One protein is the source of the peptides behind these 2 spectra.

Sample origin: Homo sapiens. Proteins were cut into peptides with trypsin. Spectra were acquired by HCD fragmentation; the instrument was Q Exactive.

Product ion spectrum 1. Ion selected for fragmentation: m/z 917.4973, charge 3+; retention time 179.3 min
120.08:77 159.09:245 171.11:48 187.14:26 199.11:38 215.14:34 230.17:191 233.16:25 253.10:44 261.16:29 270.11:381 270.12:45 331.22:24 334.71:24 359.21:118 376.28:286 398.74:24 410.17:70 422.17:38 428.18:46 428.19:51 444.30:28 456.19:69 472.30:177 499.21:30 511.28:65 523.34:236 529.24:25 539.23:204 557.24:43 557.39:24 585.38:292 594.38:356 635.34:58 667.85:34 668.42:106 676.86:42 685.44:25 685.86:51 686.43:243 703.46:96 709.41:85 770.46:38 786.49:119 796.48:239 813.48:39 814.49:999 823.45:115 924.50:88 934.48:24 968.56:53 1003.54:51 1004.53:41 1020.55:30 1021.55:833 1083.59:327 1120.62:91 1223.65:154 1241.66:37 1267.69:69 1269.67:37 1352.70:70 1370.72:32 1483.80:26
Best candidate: (tmt)-ELLTQPGDWTLFVPTNDAFK(tmt) (0.99)
Peak annotations:
120.08 77 imm(F)
159.09 245 imm(W)
171.11 48 int PT-28
187.14 26 int LT-28
199.11 38 int PT
215.14 34 int LT
230.17 191 tag ion
233.16 25 int LF-28
253.10 44 ?
261.16 29 int LF
270.11 381 int PGD
270.12 45 ?
331.22 24 a1
334.71 24 ?
359.21 118 b1
376.28 286 y1
398.74 24 ?
410.17 70 ?
422.17 38 ?
428.18 46 int PTND
428.19 51 ?
444.30 28 a2
456.19 69 int PGDW
472.30 177 b2
499.21 30 int PTNDA
511.28 65 y7^2+
523.34 236 y2
529.24 25 ?
539.23 204 ?
557.24 43 int PGDWT
557.39 24 a3
585.38 292 b3
594.38 356 y3
635.34 58 ?
667.85 34 ?
668.42 106 b4-18
676.86 42 ?
685.44 25 ?
685.86 51 ?
686.43 243 b4
703.46 96 ?
709.41 85 y4
770.46 38 ?
786.49 119 a5
796.48 239 b5-18
813.48 39 ?
814.49 999 b5
823.45 115 y5
924.50 88 y6
934.48 24 ?
968.56 53 b7
1003.54 51 y7-18
1004.53 41 y7-17
1020.55 30 ?
1021.55 833 y7
1083.59 327 b8
1120.62 91 y8
1223.65 154 ?
1241.66 37 ?
1267.69 69 y9
1269.67 37 b9
1352.70 70 b10-18
1370.72 32 b10
1483.80 26 b11

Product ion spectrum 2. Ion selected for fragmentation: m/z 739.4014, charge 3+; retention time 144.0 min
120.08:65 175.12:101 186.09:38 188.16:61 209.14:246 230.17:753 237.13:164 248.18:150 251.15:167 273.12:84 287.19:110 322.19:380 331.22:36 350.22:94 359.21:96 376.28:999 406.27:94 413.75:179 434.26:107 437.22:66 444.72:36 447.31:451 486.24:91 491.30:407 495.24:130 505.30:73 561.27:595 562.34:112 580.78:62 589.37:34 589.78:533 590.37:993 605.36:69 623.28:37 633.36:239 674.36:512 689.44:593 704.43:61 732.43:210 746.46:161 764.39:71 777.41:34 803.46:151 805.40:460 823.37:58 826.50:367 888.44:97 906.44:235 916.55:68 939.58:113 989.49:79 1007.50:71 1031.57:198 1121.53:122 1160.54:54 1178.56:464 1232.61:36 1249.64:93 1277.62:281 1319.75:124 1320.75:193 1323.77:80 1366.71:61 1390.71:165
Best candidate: (tmt)-ESDIMTTNGVIHVVDK(tmt) (0.99)
Peak annotations:
120.08 65 ?
175.12 101 ?
186.09 38 ?
188.16 61 ?
209.14 246 int HV-28
230.17 753 tag ion
237.13 164 int HV
248.18 150 ?
251.15 167 int IH
273.12 84 int TNG
287.19 110 ?
322.19 380 ?
331.22 36 a1
350.22 94 int VIH
359.21 96 b1
376.28 999 y1
406.27 94 ?
413.75 179 y5^2+
434.26 107 ?
437.22 66 ?
444.72 36 ?
447.31 451 ?
486.24 91 ?
491.30 407 y2
495.24 130 ?
505.30 73 ?
561.27 595 b3
562.34 112 ?
580.78 62 ?
589.37 34 ?
589.78 533 ?
590.37 993 y3
605.36 69 y9^2+
623.28 37 ?
633.36 239 ?
674.36 512 b4
689.44 593 y4
704.43 61 ?
732.43 210 ?
746.46 161 ?
764.39 71 b12^2+
777.41 34 a5
803.46 151 ?
805.40 460 b5
823.37 58 ?
826.50 367 y5
888.44 97 b6-18
906.44 235 b6
916.55 68 ?
939.58 113 y6
989.49 79 b7-18
1007.50 71 b7
1031.57 198 ?
1121.53 122 b8
1160.54 54 b9-18
1178.56 464 b9
1232.61 36 ?
1249.64 93 a10
1277.62 281 b10
1319.75 124 ?
1320.75 193 ?
1323.77 80 ?
1366.71 61 ?
1390.71 165 b11

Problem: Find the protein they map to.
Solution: Periostin (POSTN, Q15063).

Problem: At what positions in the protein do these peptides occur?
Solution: ELLTQPGDWTLFVPTNDAFK (523-542), ESDIMTTNGVIHVVDK (611-626).

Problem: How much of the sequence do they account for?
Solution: The covered part amounts to 36 of 836 residues (4%).